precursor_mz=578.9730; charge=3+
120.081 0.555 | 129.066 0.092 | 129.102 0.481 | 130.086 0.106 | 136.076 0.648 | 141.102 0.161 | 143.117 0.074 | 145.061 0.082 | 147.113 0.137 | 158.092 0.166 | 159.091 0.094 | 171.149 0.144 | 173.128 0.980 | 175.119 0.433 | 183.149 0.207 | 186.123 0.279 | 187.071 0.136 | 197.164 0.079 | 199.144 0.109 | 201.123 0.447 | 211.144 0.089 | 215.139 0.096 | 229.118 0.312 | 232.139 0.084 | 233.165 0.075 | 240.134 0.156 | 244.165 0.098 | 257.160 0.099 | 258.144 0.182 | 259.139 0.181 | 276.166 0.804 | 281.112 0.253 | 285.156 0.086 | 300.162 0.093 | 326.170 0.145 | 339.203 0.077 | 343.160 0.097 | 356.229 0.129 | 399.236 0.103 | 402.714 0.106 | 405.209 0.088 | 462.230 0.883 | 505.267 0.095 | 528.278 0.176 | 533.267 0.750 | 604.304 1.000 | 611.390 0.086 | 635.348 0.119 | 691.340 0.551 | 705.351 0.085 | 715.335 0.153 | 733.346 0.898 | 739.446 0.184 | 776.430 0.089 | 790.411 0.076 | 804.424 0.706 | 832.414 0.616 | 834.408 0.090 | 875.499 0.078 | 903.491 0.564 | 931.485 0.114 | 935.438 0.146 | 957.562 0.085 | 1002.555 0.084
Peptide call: [+57.0215]-KNVEYLVVEAAGETR, probability 80%; else K[+57.0215]NVEYLVVEAAGETR, probability 5%
These differ only in where the modification sits.
Species: Escherichia coli
Annotated peaks, taking the likeliest candidate: 604.304 y6 | 733.346 y7 | 462.230 y4 | 276.166 y2 | 533.267 y5 | 804.424 b6 | 136.076 Y immonium | 832.414 y8 | 903.491 b7 | 691.340 b5 | 201.123 int VE-CO | 175.119 y1 | 229.118 int VE | 186.123 b1 | 259.139 y2-NH3 | 528.278 b4 | 158.092 y1-NH3 | 715.335 y7-H2O | 171.149 int VV-CO | 187.071 int GE | 931.485 y9 | 199.144 int VV | 402.714 b6++ | 399.236 b3 | 343.160 int NVE | 505.267 int VEYL | 129.066 int AG | 776.430 a6 | 405.209 y3 | 1002.555 b8 | 875.499 a7

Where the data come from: Sample organism: Escherichia coli. The digest was prepared with trypsin. Run on Q Exactive, fragmented with HCD.